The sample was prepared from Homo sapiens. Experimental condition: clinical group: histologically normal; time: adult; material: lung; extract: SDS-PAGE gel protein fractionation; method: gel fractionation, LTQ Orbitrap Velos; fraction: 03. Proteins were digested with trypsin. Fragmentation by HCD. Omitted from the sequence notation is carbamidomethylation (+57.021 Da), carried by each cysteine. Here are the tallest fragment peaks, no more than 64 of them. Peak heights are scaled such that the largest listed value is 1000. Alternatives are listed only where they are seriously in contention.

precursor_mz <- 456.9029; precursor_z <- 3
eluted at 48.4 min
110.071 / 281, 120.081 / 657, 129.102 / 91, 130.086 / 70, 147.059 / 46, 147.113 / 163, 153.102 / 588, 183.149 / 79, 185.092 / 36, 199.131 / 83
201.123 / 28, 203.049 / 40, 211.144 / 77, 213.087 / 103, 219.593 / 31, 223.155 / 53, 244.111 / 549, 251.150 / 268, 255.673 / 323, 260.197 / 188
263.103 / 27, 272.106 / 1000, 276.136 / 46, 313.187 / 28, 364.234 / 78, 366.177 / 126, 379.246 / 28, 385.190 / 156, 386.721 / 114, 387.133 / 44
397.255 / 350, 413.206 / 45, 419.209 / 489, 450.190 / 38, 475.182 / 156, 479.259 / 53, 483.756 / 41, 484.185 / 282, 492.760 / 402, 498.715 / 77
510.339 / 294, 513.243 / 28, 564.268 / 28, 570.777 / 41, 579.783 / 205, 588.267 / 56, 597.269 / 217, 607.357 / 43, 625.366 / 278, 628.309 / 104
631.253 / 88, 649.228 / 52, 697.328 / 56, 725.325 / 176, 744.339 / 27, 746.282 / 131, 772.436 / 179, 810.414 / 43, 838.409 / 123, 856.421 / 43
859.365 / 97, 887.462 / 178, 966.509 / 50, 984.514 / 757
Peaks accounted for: 147.113 is y1 +K; 260.197 is y2 +L; 397.255 is y3 +H; 199.131 is y3 2+; 510.339 is y4 +L; 255.673 is y4 2+; 625.366 is y5 +D; 313.187 is y5 2+; 772.436 is y6 +F; 386.721 is y6 2+; 887.462 is y7 +D; 984.514 is y8 +P; 492.760 is y8 2+; 385.190 is b3 +(carb)-IPM; 597.269 is b5 +PD; 744.339 is b6 +F; 859.365 is b7 +D; 130.086 is y1-NH3; 379.246 is y3-H2O; 607.357 is y5-H2O; 966.509 is y8-H2O; 483.756 is y8-H2O 2+; 129.102 is a1; 185.092 is internal PD-CO; 213.087 is internal PD; 223.155 is internal LH-CO; 251.150 is internal LH; 263.103 is internal DF; 364.234 is internal LHL; 366.177 is internal DLH; 475.182 is internal PDFD; 479.259 is internal DLHL; 513.243 is internal FDLH; 588.267 is internal PDFDL; 725.325 is internal PDFDLH; 110.071 is immonium H; 120.081 is immonium F
Plausible peptides: {"(carb)-IPMPDFDLHLK": "99%"}
Modifications: carbamylation on the N-terminus
Formula: C63H97N15O17S
Calculated mass: 1367.6908 Da
Mass error: -2.8 ppm
Matched intensity: 59%
Bond coverage: 8 of 10
From protein: Neuroblast differentiation-associated protein AHNAK (AHNAK, Q09666)
Precursor neutral mass: 1367.687 Da